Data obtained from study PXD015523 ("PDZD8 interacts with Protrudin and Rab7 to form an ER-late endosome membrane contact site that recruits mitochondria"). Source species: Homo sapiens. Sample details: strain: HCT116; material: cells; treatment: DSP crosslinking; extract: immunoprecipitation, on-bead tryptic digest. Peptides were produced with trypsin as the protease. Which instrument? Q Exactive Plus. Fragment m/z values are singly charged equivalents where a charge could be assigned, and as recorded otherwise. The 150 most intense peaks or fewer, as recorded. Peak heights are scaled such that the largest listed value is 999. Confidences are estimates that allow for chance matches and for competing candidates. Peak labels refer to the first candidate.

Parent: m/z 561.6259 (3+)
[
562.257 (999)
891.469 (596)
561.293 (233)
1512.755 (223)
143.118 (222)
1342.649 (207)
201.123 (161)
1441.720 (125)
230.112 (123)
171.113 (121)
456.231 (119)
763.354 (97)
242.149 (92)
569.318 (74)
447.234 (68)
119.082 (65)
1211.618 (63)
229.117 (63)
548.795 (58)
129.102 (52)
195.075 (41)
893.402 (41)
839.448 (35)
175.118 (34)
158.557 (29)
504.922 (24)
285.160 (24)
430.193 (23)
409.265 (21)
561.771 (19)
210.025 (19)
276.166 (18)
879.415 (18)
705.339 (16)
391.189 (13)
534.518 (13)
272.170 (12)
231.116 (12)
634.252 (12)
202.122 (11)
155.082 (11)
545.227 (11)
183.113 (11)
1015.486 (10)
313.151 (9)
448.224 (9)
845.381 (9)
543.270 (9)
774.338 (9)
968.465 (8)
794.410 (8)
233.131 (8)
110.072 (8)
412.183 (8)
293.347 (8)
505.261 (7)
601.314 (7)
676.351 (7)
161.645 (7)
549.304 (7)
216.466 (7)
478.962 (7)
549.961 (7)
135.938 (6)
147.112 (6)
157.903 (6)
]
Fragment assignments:
- y1, 175.118
- y4, 456.231
- y5, 569.318
- y5^2+, 285.160
- y8, 839.448
- y10^2+, 548.795
- y11, 1211.618
- y12, 1342.649
- y13, 1441.720
- y14, 1512.755
- y14^3+, 504.922
- b2, 171.113
- b3, 242.149
- b10, 1015.486
- a2, 143.118
- internal-VM, 231.116
- internal-DKEG, 430.193
- H immonium, 110.072
- y14^3+ isotope, 505.261
Rank 1: GIAVMDKEGNVLGHSR
Reliability: 99%
Calculated monoisotopic mass: 1681.8570 Da; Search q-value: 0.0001; Protein match: Sideroflexin-4 (SFXN4, Q6P4A7); Protein's organism: Homo sapiens; Observed mass: 1681.856 Da; Order not shown by the fragments: G1-I2, K7-E8, G9-N10, G13-S15